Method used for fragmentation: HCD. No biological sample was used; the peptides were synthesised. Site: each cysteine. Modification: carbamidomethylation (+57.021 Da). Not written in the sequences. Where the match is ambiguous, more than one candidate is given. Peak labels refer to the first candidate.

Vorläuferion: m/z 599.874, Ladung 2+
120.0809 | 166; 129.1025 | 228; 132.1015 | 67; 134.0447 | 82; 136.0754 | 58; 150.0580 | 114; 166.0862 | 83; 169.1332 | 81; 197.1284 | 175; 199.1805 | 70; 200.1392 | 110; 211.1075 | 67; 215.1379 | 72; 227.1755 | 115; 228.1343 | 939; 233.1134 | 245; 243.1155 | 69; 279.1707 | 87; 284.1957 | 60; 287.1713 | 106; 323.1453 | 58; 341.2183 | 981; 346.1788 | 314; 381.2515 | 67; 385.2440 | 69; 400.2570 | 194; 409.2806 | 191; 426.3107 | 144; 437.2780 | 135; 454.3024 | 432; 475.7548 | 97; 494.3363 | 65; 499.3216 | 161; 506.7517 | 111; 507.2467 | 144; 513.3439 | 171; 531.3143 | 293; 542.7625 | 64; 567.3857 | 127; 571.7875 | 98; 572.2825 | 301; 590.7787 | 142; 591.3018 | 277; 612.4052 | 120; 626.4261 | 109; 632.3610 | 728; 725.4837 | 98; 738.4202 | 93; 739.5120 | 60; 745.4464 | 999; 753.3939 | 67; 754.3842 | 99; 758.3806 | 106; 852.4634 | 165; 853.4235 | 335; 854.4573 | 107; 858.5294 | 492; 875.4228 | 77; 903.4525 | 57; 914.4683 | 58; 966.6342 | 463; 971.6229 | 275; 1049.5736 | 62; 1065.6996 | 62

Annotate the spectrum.
745.4464 [y7], 341.2183 [b3], 228.1343 [b2], 632.3610 [y6], 858.5294 [y8], 966.6342 [b9], 454.3024 [b4], 531.3143 [y5], 233.1134 [y2], 400.2570 [int ITGK], 197.1284 [int IT-18], 426.3107 [a4], 437.2780 [b4-17], 567.3857 [b5], 227.1755 [int LL], 200.1392 [a2], 287.1713 [int TGK], 134.0447 [y1], 215.1379 [int IT], 199.1805 [int LL-28], 385.2440 [int LITG], 211.1075 [b2-17], 1065.6996 [b10]

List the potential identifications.
LNLLITGKIVD
Confidence: 0.99
Lower-ranked matches: none found

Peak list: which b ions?
b2, b3, b4, b5, b9 and b10.

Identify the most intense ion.
What appears at m/z 745.4464 is y7, namely the last 7 residues (ITGKIVD), charge 1+.

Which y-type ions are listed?
y1, y2, y5, y6, y7 and y8.

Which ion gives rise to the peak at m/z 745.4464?
The peak at m/z 745.4464 belongs to y7, i.e. the last 7 residues (ITGKIVD), charge 1+.